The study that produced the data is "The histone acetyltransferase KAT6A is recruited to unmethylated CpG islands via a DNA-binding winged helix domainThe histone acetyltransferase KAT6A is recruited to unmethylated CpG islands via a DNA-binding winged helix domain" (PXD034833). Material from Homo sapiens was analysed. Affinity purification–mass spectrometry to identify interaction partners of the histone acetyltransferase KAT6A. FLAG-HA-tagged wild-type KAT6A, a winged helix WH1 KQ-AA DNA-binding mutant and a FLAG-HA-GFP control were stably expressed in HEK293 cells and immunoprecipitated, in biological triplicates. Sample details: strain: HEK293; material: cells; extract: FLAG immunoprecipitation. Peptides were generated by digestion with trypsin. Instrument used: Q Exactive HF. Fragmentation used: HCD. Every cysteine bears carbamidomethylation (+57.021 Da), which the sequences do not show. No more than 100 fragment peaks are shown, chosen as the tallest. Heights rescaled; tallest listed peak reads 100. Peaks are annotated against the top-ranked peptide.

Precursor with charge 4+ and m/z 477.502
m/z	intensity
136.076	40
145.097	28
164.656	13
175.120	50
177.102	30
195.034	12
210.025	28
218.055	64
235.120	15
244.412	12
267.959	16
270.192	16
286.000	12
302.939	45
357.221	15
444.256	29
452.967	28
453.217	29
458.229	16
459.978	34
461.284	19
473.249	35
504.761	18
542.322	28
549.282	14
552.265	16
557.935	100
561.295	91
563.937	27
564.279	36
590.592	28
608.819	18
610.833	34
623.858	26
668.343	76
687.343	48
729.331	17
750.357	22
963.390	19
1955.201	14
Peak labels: 175.120 = y1+, 270.192 = b2+, 357.221 = b3+, 444.256 = b4+, 473.249 = p-NH3++++, 504.761 = y8++, 561.295 = y9++, 610.833 = y10++, 668.343 = y11++, 687.343 = b6+
Ranked matches: {"RLSSQDVLRCQSSSKR": "firm, 99%"}
Mods: only the fixed ones
Formula: C75H135N29O27S
Theoretical neutral mass: 1905.9803 Da
Explained intensity: 34%
Bond coverage: 8 of 15
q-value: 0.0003
Protein: Histone acetyltransferase KAT6A (KAT6A, Q92794)
Location: 1087-1102
Species: Homo sapiens
Stretches of unproven order: R1-L2, R9-K15